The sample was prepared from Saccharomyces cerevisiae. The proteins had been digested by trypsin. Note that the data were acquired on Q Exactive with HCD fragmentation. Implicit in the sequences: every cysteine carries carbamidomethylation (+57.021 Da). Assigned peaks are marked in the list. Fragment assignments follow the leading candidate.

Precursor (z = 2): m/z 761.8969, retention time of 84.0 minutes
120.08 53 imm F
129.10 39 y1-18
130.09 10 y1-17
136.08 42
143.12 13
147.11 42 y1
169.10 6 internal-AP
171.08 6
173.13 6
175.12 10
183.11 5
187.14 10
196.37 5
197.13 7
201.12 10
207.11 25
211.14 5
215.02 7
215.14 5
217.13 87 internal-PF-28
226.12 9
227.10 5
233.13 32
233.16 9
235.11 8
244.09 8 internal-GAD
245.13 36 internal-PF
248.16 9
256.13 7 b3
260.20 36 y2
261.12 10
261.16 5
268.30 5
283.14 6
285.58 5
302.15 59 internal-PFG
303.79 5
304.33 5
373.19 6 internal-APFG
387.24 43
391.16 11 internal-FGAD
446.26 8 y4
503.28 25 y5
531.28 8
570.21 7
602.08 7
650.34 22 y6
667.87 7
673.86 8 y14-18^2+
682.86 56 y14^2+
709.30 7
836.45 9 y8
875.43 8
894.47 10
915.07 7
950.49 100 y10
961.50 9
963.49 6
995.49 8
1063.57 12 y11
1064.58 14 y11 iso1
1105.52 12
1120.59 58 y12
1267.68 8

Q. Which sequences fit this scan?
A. SAPFGLGGSVFGADIK (prob. 0.99)

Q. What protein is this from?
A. Putative aldehyde dehydrogenase-like protein YHR039C (MSC7, P38694), residues 517 to 532.

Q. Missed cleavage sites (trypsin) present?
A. Missed cleavages: none.

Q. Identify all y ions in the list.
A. y1, y2, y4, y5, y6, y8, y10, y11, y12 and y14.